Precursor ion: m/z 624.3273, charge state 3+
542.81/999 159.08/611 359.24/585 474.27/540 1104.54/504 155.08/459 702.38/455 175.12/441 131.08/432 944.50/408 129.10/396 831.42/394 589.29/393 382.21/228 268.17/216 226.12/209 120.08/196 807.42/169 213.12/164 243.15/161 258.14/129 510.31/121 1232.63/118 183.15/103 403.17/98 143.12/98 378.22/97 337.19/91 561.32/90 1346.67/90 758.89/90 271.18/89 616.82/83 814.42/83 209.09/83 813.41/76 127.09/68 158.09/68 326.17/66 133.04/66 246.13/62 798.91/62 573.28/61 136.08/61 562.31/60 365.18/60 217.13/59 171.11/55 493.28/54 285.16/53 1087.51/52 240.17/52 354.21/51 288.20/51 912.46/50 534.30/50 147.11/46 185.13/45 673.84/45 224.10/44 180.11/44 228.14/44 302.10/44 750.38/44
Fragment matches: 175.12 y1 +R; 288.20 y2 +I; 359.24 y3 +A; 474.27 y4 +D; 589.29 y5 +D; 702.38 y6 +L; 831.42 y7 +E; 944.50 y8 +L; 1104.54 y9 +C[Carbamidomethyl]; 1232.63 y10 +K; 616.82 y10(2+); 1346.67 y11 +N; 673.84 y11(2+); 758.89 y13(2+) +GL; 807.42 y14(2+) +P; 159.08 b2 +SA; 258.14 b3 +V; 158.09 y1-NH3; 271.18 y2-NH3; 813.41 y7-H2O; 1087.51 y9-NH3; 750.38 y13-NH3(2+); 798.91 y14-NH3(2+); 337.19 b4-H2O; 131.08 a2; 127.09 internal-PG-CO; 143.12 internal-AV-CO; 155.08 internal-PG; 171.11 internal-AV; 185.13 internal-AI; 228.14 internal-LN; 243.15 internal-NK; 268.17 internal-AVP; 285.16 internal-GLN; 302.10 internal-DDA; 382.21 internal-PGLN; 403.17 internal-C[Carbamidomethyl]LE; 510.31 internal-PGLNK; 133.04 immonium C(cam)
Plausible peptides:
* SAVPGLNKC[Carbamidomethyl]LELDDAIR, 99%
Backbone bonds with an ion: 14 of 16
Neutral mass: 1869.960 Da

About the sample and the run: Sample details: run type: standard. Which fragmentation method? HCD. Material: synthetic peptides.